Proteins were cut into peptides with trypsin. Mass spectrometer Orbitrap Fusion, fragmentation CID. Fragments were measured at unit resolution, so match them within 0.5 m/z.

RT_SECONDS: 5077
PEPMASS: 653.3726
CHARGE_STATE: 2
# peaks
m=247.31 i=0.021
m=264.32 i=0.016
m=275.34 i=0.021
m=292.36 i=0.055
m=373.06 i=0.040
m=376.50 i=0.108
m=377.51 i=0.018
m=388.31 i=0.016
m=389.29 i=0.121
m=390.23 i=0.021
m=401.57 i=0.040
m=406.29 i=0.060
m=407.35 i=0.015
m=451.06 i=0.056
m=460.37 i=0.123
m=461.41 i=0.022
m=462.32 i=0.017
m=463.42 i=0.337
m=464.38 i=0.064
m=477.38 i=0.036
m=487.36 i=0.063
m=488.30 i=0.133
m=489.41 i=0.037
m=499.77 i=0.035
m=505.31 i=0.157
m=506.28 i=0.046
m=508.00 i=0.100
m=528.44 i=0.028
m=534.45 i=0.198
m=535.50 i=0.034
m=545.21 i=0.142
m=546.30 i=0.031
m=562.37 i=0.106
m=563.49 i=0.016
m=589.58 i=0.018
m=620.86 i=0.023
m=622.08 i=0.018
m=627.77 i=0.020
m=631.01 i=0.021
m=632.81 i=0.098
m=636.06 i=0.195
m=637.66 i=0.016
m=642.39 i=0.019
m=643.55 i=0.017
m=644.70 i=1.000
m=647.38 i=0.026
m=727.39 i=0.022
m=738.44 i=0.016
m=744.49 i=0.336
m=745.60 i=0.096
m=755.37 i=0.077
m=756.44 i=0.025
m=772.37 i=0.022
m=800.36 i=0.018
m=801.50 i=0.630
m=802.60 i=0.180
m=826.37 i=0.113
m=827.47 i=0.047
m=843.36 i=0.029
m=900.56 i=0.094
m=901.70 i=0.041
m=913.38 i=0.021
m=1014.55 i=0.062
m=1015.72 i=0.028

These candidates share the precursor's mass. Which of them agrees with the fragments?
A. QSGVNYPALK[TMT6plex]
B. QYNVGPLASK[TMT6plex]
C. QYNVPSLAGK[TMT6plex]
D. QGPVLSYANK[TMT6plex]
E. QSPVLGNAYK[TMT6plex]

B, i.e. QYNVGPLASK[TMT6plex]. Compare the matched b and y ions: 4 for A, 19 for B, 12 for C, 5 for D and 3 for E.

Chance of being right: 0.99
Peak identities:
b2-NH3	275.34
b2	292.36
y5++	373.06
y1	376.50
y1 M+1	377.51
b3-NH3	389.29
b3-NH3 M+1	390.23
y6++	401.57
b3	406.29
b3 M+1	407.35
y7++	451.06
y2	463.42
y2 M+1	464.38
a4	477.38
b4-H2O	487.36
b4-NH3	488.30
b4-NH3 M+1	489.41
b4	505.31
b4 M+1	506.28
y8++	508.00
y3	534.45
y3 M+1	535.50
b5-NH3	545.21
b5-NH3 M+1	546.30
b5	562.37
b5 M+1	563.49
prec-H2O++	644.70
y4	647.38
y5	744.49
y5 M+1	745.60
b7-NH3	755.37
b7-NH3 M+1	756.44
b7	772.37
y6	801.50
y6 M+1	802.60
b8-NH3	826.37
b8-NH3 M+1	827.47
b8	843.36
y7	900.56
y7 M+1	901.70
b9-NH3	913.38
y8	1014.55
y8 M+1	1015.72